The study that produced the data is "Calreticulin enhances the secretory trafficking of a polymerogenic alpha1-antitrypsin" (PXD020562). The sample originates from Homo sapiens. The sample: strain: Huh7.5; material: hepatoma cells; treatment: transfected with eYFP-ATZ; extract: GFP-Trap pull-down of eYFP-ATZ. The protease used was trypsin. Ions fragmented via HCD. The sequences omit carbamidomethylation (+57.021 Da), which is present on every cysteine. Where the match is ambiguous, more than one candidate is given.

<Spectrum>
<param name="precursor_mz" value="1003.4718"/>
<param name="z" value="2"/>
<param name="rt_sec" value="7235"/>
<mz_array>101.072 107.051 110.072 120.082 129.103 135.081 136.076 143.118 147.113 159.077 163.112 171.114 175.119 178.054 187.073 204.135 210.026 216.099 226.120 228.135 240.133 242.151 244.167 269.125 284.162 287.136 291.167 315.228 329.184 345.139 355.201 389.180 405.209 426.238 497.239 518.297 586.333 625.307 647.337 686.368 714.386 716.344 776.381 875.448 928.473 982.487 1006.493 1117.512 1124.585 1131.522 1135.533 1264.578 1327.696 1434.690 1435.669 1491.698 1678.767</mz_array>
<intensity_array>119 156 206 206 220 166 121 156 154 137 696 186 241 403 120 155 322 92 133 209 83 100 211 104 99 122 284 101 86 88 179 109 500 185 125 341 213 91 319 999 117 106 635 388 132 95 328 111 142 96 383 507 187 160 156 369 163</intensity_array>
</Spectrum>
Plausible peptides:
1) VAGTGEGGLEEMVEELNSGK, probability 0.99
Modified residues: none
Elemental formula: C82H136N22O34S
Monoisotopic mass: 2004.9310 Da
Precursor mass error: -1.0 ppm
Matched intensity: 48%
Bonds covered: 16 of 19
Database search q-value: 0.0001
Precursor neutral mass: 2004.929 Da
Residues the ladder does not order: V1-A2, G5-E6, G8-L9
Labelled peaks: 147.11 = y1 | 204.14 = y2 | 291.17 = y3 | 405.21 = y4 | 518.30 = y5 | 647.34 = y6 | 776.38 = y7 | 875.45 = y8 | 1006.49 = y9 | 1135.53 = y10 | 1264.58 = y11 | 1434.69 = y13 | 1491.70 = y14 | 171.11 = b2 | 228.14 = b3 | 329.18 = b4 | 129.10 = y1-H2O | 497.24 = b6-H2O | 143.12 = a2 | 159.08 = internal GT | 187.07 = internal GE | 216.10 = internal GTG | 287.14 = internal AGTG | 345.14 = internal GTGE